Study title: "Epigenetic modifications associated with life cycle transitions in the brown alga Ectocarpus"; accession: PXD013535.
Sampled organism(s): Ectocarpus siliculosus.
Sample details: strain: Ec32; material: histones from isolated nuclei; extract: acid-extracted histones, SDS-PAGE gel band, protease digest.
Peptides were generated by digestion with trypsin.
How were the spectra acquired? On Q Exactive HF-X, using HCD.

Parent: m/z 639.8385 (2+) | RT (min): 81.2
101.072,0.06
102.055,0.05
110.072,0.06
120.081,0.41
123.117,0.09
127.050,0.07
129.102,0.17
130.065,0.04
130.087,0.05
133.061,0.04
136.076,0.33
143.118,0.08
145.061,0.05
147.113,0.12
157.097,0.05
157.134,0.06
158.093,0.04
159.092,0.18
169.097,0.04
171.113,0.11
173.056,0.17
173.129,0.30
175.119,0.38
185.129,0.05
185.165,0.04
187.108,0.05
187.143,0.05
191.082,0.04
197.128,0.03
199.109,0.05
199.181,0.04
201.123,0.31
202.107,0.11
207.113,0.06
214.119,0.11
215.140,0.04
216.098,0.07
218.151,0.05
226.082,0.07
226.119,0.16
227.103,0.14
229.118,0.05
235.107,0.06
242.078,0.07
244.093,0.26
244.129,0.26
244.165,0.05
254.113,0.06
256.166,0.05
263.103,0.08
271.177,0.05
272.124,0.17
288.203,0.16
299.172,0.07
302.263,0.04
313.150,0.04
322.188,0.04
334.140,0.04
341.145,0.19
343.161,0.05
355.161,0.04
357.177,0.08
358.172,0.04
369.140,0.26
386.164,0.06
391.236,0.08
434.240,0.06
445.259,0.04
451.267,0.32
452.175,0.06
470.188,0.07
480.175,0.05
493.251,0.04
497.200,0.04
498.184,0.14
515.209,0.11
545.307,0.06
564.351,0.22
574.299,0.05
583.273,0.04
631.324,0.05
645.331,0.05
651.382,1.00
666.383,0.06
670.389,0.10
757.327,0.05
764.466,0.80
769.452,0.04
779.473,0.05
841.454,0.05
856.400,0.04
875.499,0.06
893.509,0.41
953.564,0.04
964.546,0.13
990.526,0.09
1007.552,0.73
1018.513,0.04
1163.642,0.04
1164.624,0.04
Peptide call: N(deam)GVNELSIYLR (near certain, 98%)
Modified residues: deamidation on N1; Formula: C56H91N15O19; Error: +0.7 ppm; Intensity explained: 64%; Backbone bonds with an ion: 10 of 10; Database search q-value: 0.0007; Protein: 60S ribosomal protein L21 (Esi_0015_0162, D8LFN3); Position in protein: 22-32; Protein's organism: Ectocarpus siliculosus; Neutral mass: 1277.662 Da; Residues whose order the peaks leave open: none
Peak labels:
mz,ion
175.119,y1
288.203,y2
451.267,y3
564.351,y4
651.382,y5
764.466,y6
893.509,y7
1007.552,y8
1163.642,y10
173.056,b2
272.124,b3
386.164,b4
515.209,b5
158.093,y1-NH3
271.177,y2-NH3
434.240,y3-NH3
875.499,y7-H2O
990.526,y8-NH3
254.113,b3-H2O
369.140,b4-NH3
497.200,b5-H2O
498.184,b5-NH3
145.061,a2
244.129,a3
358.172,a4
631.324,precursor-NH3²⁺
129.102,internal GV-CO
157.097,internal GV
173.129,internal LS-CO
201.123,internal LS
214.119,internal VN
216.098,internal NE-CO
226.082,internal NE-H2O
244.093,internal NE
343.161,internal VNE
357.177,internal NEL
102.055,immonium E
136.076,immonium Y